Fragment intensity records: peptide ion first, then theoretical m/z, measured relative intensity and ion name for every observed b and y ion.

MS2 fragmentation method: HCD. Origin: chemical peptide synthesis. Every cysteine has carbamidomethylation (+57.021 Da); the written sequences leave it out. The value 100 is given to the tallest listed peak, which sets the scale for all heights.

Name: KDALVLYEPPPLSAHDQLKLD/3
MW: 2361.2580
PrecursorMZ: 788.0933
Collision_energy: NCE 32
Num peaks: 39
134.045 1 y(1)
244.129 38 b(2)
247.129 29 y(2)
315.166 19 b(3)
320.705 2 b(6)²⁺
375.224 32 y(3)
402.237 7 b(7)²⁺
428.250 30 b(4)
434.730 10 y(7)²⁺
466.758 11 b(8)²⁺
470.248 2 y(8)²⁺
488.308 6 y(4)
513.764 4 y(9)²⁺
515.284 13 b(9)²⁺
527.319 57 b(5)
563.811 4 b(10)²⁺
616.366 6 y(5)
618.833 13 y(11)²⁺
640.403 58 b(6)
667.359 46 y(12)²⁺
668.879 1 b(12)²⁺
715.886 100 y(13)²⁺
731.393 7 y(6)
780.407 6 y(14)²⁺
803.466 27 b(7)
861.938 1 y(15)²⁺
868.452 9 y(7)
873.957 2 b(16)²⁺
918.481 2 y(16)²⁺
932.509 60 b(8)
937.986 2 b(17)²⁺
939.489 5 y(8)
994.528 2 b(18)²⁺
1026.521 9 y(9)
1029.562 5 b(9)
1058.575 2 b(19)²⁺
1139.605 4 y(10)
1236.658 12 y(11)
1333.711 2 y(12)

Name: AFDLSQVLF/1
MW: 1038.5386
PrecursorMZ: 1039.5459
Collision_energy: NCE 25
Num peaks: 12
166.086 2 y(1)
219.113 3 b(2)
279.170 5 y(2)
334.140 42 b(3)
378.239 2 y(3)
447.224 26 b(4)
506.297 8 y(4)
534.256 21 b(5)
593.329 3 y(5)
662.314 49 b(6)
761.383 100 b(7)
874.467 30 b(8)

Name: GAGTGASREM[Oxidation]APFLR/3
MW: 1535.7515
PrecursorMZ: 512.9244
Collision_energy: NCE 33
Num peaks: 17
129.066 24 b(2)
175.119 12 y(1)
186.087 9 b(3)
266.666 5 y(4)²⁺
287.135 5 b(4)
288.203 1 y(2)
435.271 2 y(3)
518.274 3 y(8)²⁺
532.324 20 y(4)
561.790 19 y(9)²⁺
597.308 21 y(10)²⁺
603.361 6 y(5)
625.819 100 y(11)²⁺
676.343 20 y(12)²⁺
704.854 62 y(13)²⁺
750.397 2 y(6)
879.439 2 y(7)

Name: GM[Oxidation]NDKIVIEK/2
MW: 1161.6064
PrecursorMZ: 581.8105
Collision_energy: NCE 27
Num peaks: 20
147.113 86 y(1)
205.064 26 b(2)
276.155 85 y(2)
319.107 8 b(3)
387.694 6 b(7)²⁺
389.239 63 y(3)
434.134 23 b(4)
444.236 7 b(8)²⁺
479.782 41 y(8)²⁺
488.308 32 y(4)
553.300 24 y(9)²⁺
562.229 11 b(5)
601.392 26 y(5)
675.313 37 b(6)
729.487 30 y(6)
774.381 90 b(7)
844.514 23 y(7)
887.466 100 b(8)
958.557 69 y(8)
1016.508 72 b(9)

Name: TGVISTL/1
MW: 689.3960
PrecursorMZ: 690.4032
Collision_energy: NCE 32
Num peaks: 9
132.102 1 y(1)
159.076 8 b(2)
233.150 13 y(2)
258.145 100 b(3)
320.182 6 y(3)
371.229 12 b(4)
433.266 1 y(4)
458.261 5 b(5)
559.309 3 b(6)

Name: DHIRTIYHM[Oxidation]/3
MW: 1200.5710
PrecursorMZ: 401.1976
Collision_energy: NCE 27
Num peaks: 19
166.053 90 y(1)
253.093 94 b(2)
261.643 16 b(4)²⁺
303.112 16 y(2)
312.167 12 b(5)²⁺
366.177 8 b(3)
368.709 24 b(6)²⁺
418.708 20 y(6)²⁺
450.240 27 b(7)²⁺
466.175 16 y(3)
475.250 100 y(7)²⁺
518.770 18 b(8)²⁺
522.278 4 b(4)
543.779 8 y(8)²⁺
579.260 4 y(4)
623.326 6 b(5)
680.307 4 y(5)
736.410 29 b(6)
899.473 94 b(7)

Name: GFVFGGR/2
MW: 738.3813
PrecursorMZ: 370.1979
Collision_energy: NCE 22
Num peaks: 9
175.119 1 y(1)
205.097 42 b(2)
218.619 1 y(4)²⁺
232.140 1 y(2)
268.153 13 y(5)²⁺
289.162 28 y(3)
304.166 13 b(3)
436.230 100 y(4)
535.299 66 y(5)

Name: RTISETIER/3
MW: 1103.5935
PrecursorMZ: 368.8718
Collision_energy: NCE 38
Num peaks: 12
175.119 100 y(1)
209.126 1 y(3)²⁺
258.156 36 b(2)
304.162 57 y(2)
371.240 33 b(3)
417.246 41 y(3)
458.272 23 b(4)
518.293 39 y(4)
587.315 24 b(5)
647.336 6 y(5)
688.362 3 b(6)
734.368 3 y(6)